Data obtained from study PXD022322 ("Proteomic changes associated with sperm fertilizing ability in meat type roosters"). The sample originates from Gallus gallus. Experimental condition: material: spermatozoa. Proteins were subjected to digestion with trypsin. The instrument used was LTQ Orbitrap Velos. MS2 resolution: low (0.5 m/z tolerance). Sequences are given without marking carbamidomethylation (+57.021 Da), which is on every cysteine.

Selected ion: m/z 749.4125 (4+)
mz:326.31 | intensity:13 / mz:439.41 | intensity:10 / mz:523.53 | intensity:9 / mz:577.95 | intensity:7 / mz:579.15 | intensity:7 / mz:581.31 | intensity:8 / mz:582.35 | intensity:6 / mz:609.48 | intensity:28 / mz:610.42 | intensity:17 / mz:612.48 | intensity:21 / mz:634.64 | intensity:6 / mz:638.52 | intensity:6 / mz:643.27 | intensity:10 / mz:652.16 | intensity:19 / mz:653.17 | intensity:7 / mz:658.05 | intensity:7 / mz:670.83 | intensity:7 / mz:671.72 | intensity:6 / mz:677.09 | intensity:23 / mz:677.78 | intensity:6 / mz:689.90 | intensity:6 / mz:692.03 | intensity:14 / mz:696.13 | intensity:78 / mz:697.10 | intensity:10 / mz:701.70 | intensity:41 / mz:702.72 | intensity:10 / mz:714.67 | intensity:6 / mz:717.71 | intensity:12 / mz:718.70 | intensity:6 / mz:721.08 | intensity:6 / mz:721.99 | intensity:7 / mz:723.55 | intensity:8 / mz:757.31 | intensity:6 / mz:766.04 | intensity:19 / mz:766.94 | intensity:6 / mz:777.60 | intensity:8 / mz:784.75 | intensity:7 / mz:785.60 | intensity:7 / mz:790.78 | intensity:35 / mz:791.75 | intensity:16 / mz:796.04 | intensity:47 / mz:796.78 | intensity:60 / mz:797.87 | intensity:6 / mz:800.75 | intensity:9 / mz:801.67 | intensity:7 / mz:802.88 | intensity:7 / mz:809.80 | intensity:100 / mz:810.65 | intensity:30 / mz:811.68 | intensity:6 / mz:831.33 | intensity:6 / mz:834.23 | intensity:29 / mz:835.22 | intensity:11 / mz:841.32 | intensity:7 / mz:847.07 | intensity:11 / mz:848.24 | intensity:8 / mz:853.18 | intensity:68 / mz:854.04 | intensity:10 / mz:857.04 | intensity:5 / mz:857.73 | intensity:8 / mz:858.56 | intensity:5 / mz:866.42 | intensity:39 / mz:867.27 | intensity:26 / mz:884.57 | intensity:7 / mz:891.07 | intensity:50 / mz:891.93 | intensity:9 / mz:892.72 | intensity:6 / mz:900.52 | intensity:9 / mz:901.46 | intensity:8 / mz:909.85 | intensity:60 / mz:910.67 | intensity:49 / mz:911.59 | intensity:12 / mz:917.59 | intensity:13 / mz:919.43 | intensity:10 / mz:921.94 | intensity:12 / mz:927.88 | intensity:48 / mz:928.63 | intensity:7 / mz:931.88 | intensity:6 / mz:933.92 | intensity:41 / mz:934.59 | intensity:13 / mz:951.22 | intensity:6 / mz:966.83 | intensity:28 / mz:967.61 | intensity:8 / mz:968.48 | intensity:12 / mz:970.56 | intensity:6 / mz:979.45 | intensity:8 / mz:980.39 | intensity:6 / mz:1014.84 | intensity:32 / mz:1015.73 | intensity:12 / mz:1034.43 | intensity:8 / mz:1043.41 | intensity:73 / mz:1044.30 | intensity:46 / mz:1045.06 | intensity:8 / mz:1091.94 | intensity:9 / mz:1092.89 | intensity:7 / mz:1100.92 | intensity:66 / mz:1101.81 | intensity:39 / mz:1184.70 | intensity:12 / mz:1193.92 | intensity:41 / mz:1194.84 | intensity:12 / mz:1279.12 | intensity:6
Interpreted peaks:
y5	612.48
y8	917.59
y9^2	523.53
y11^2	652.16
y12^2	701.70
y13^2	766.04
y14^2	809.80
y15^2	866.42
y16^2	909.85
y18^2	1014.84
y18^3	677.09
y19^2	1043.41
y19^3	696.13
y20^2	1100.92
y21^2	1193.92
y23^3	853.18
y25^3	933.92
b3	326.31
b4	439.41
b6	609.48
b16^2	847.07
y8-NH3 or y16-H2O^2	900.52
Likeliest peptide: PVELGLWDGPLSLSEVEQKPAHPLRVK - firm, 99%
Calculated monoisotopic mass: 2993.6338 Da; Mass error: -4.3 ppm; Explained intensity: 44%; Species: Gallus gallus; Precursor neutral mass: 2993.621 Da; Residues the ladder does not order: P1-V2, G5-L6, P10-L11, E17-Q18, P20-H22, P23-K27